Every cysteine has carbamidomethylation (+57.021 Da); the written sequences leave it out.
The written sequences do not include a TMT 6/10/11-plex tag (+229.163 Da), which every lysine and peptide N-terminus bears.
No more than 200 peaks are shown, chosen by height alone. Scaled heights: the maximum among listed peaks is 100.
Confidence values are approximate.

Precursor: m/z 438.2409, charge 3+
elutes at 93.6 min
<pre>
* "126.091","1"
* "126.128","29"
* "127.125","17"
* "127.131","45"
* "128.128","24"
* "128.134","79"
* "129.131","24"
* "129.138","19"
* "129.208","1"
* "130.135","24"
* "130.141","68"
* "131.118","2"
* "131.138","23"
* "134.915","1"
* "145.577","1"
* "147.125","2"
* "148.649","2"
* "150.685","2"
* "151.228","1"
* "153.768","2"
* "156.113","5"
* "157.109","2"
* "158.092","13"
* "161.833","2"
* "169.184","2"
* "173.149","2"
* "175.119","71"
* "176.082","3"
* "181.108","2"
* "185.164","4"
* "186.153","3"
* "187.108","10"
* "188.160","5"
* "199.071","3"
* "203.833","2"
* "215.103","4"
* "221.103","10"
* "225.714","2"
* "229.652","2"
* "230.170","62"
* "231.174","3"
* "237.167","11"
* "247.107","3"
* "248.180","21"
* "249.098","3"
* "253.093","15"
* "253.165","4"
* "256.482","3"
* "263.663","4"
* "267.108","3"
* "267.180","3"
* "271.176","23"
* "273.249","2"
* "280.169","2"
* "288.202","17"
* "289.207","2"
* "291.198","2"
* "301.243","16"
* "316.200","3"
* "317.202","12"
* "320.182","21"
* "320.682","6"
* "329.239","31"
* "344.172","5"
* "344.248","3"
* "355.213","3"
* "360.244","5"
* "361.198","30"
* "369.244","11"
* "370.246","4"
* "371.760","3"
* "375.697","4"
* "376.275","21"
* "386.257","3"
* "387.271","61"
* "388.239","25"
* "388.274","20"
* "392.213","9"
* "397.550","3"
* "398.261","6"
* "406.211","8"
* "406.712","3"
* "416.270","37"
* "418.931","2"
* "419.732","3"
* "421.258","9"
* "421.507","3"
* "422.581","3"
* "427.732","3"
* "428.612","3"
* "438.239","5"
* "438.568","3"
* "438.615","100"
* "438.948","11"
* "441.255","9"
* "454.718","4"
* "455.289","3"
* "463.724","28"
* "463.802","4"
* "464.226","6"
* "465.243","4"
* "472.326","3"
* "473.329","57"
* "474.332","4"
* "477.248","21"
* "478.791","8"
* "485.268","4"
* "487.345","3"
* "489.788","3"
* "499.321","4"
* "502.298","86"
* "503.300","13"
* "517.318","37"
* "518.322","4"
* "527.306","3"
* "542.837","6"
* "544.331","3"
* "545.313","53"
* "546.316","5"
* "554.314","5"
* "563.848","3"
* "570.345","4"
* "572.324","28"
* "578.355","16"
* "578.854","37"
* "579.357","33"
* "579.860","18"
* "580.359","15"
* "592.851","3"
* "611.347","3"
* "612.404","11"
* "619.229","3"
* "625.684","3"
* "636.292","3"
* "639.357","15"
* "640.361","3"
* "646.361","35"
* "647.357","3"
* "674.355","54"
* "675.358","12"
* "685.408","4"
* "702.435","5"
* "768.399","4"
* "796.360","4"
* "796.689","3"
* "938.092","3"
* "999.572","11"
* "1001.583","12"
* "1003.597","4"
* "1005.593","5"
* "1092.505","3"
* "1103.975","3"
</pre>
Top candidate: VSEEHDVLR, firm, 99%
Modified residues: only the fixed ones
Chemical formula: C53[13C]4H94N15[15N]O19
Cleavages seen: 8 of 8
Source protein: Hematopoietic lineage cell-specific protein (HCLS1, P14317)
Species: Homo sapiens
Assignments: 126.13 reporter | 127.13 reporter | 127.13 reporter | 128.13 reporter | 128.13 reporter | 129.13 reporter | 129.14 reporter | 130.14 reporter | 130.14 reporter | 131.14 reporter | 157.11 y1-H2O | 158.09 y1-NH3 | 175.12 y1 | 187.11 int. DV-CO | 215.10 int. DV | 230.17 tag ion | 231.17 tag ion isotope | 249.10 int. EH-H2O | 253.09 int. HD | 267.11 int. EH | 271.18 y2-NH3 | 288.20 y2 | 289.21 y2 isotope | 301.24 a1 | 320.18 y5^2 | 320.68 y5^2 isotope | 329.24 b1 | 375.70 y6-H2O^2 | 387.27 y3 | 388.27 y3 isotope | 398.26 b2-H2O | 406.21 b5^2 | 406.71 b5^2 isotope | 416.27 b2 | 438.24 parent^3 | 454.72 b6-H2O^2 | 463.72 b6^2 | 464.23 b6^2 isotope | 465.24 int. HDVL | 485.27 y4-NH3 | 502.30 y4 | 503.30 y4 isotope | 517.32 a3 | 518.32 a3 isotope | 527.31 b3-H2O | 545.31 b3 | 546.32 b3 isotope | 639.36 y5 | 640.36 y5 isotope | 646.36 a4 | 674.36 b4 | 675.36 b4 isotope | 768.40 y6

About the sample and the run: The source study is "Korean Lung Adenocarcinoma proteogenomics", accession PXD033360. Taxon: Homo sapiens. Sample details: material: lung tissue; clinical group: never-smoker lung adenocarcinoma without EGFR or ALK alteration; extract: tryptic peptides, high-pH reversed-phase fraction, global proteome; fraction: 13. The proteins had been digested by trypsin. Instrument used: Q Exactive. Fragmentation used: HCD.